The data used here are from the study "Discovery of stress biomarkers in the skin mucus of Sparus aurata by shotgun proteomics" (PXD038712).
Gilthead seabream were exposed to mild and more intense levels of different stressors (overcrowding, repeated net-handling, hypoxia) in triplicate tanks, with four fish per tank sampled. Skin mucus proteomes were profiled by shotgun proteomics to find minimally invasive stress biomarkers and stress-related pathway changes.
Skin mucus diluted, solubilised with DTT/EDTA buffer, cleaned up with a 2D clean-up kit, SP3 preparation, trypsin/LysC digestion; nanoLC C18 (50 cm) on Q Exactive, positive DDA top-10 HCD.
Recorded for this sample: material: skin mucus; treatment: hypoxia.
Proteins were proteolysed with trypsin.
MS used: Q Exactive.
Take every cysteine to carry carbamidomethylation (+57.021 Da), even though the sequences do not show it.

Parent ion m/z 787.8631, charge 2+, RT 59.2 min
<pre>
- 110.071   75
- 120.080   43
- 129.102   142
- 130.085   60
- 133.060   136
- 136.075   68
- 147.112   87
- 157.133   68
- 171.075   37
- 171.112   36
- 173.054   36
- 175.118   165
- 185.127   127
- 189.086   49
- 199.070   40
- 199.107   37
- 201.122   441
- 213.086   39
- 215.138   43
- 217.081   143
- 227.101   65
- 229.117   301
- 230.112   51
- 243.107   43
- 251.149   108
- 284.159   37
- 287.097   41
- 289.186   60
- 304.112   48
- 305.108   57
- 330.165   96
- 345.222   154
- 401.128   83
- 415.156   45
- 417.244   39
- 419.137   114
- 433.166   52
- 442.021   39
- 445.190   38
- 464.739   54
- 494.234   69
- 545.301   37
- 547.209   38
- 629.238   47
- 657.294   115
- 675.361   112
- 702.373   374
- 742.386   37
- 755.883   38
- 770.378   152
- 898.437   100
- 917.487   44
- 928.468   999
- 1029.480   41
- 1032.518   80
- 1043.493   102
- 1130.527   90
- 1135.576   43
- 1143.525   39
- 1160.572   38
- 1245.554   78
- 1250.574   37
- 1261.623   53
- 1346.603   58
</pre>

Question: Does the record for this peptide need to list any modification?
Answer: None.

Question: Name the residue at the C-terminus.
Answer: It is arginine (R).

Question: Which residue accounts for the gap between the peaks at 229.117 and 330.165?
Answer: Here the gap is 101.048, a match for threonine (T) with its residue mass of 101.048.

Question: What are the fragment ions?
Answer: y1 +R (175.12) | y3 +IE (417.24) | y6 +PST (702.37) | y8 +PE (928.47) | y8^2 (464.74) | y9 +D (1043.49) | y10 +S (1130.53) | y11 +D (1245.55) | y12 +T (1346.60) | b2 +DL (229.12) | b3 +T (330.17) | b4 +D (445.19) | b6-H2O (629.24) | a2 (201.12) | internal-ST-H2O (171.08) | internal-ST (189.09) | internal-TD-H2O (199.07) | internal-PE-CO (199.11) | internal-DP (213.09) | internal-LT (215.14) | internal-TD (217.08) | internal-PE (227.10) | internal-TDS (304.11) | internal-TDSD (419.14)

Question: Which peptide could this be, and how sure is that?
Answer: DLTDSDPEPSTIER
Assignment confidence: 0.99
Could also be: none

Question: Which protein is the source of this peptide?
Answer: Cytokine-like nuclear factor N-PAC (GLYR1, A0A671UST6), residues 136 to 149.

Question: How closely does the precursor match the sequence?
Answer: theoretical_mz=787.8627; error=+0.6 ppm.